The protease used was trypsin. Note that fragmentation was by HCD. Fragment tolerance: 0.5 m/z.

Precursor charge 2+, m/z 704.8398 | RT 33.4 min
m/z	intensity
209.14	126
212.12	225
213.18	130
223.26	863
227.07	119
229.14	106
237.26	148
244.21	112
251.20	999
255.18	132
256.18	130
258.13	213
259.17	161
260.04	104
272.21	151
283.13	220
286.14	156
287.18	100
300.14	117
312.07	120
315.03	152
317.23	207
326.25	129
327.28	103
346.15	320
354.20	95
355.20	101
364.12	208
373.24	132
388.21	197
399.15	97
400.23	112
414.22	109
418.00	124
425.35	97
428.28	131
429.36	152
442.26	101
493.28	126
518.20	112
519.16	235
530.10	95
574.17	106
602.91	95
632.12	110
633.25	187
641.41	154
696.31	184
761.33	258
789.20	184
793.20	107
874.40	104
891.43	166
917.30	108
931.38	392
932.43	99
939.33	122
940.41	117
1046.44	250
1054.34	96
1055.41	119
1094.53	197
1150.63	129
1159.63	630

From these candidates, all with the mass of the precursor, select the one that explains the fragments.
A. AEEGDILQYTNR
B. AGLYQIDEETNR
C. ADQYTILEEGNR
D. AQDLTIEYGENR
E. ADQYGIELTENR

Choice E, ADQYGIELTENR.

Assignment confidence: 0.99
Explained peaks:
- 315.03: b_3
- 418.00: y_3
- 518.20: b_5-NH3
- 519.16: y_4
- 632.12: y_5
- 761.33: y_6
- 874.40: y_7
- 931.38: y_8
- 932.43: y_8 isotope
- 1094.53: y_9